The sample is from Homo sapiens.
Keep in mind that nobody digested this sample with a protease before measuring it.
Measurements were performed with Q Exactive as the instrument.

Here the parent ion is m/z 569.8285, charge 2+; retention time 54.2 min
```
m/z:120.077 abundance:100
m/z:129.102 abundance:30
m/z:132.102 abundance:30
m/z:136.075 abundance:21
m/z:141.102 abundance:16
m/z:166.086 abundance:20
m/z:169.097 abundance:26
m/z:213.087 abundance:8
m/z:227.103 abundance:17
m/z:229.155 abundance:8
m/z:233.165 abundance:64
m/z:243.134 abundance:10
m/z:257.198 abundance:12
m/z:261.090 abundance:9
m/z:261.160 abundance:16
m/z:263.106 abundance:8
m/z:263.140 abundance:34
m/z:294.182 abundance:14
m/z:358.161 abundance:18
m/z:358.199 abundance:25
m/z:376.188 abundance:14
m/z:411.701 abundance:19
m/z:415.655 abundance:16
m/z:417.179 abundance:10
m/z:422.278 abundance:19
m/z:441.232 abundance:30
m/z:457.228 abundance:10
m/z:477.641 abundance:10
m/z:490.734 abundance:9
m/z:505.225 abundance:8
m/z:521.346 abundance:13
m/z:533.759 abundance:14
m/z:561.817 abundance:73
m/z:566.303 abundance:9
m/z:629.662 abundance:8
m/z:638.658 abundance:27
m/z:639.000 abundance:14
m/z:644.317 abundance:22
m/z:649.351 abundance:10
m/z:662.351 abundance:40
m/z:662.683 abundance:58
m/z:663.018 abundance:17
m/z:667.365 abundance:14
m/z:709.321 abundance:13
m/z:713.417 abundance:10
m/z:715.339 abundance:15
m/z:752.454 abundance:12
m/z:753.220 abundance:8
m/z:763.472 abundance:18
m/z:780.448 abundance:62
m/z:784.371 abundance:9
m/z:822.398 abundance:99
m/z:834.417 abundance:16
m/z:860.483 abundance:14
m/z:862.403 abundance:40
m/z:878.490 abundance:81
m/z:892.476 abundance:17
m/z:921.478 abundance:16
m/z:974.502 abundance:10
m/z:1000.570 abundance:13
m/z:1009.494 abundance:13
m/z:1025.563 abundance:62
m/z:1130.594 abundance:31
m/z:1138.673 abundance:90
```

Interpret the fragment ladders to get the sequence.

A neutral mass of 1137.642 Da follows from the precursor at m/z 569.8285 with charge 2+.

Reading from the C-terminal end, the y series starts at water plus a proton (19.018):
y1 166.086: +147.068 = F
y2 294.182: +128.096 = K
y3 422.278: +128.096 = K
y4 521.346: +99.068 = V
y6 763.472: +242.126 = maybe E + L/I, or K + N; order not shown
y7 878.490: +115.018 = D
y8 1025.563: +147.073 = F
How far from the last y ion to MH+? 113.09 = L/I

b series, read from the N-terminus, starting from a proton (1.007):
b2 261.160: +260.153 = maybe F + L/I; order not shown
b3 376.188: +115.028 = D
b4 505.225: +129.037 = E

b 505.225 plus y 521.346 differs from the neutral mass plus two protons by 113.09 = L/I

Peptide match LFDELVKKF; calc. mass 1137.643 Da. The mass differences alone cannot distinguish L from I.

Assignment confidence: 0.99
Fragment annotation: y1 = 166.086, y2 = 294.182, y3 = 422.278, y4 = 521.346, y6 = 763.472, y7 = 878.490, y8 = 1025.563, b2 = 261.160, b3 = 376.188, b4 = 505.225, y7-18 = 860.483, a2 = 233.165, internal DEL = 358.161, internal DELV = 457.228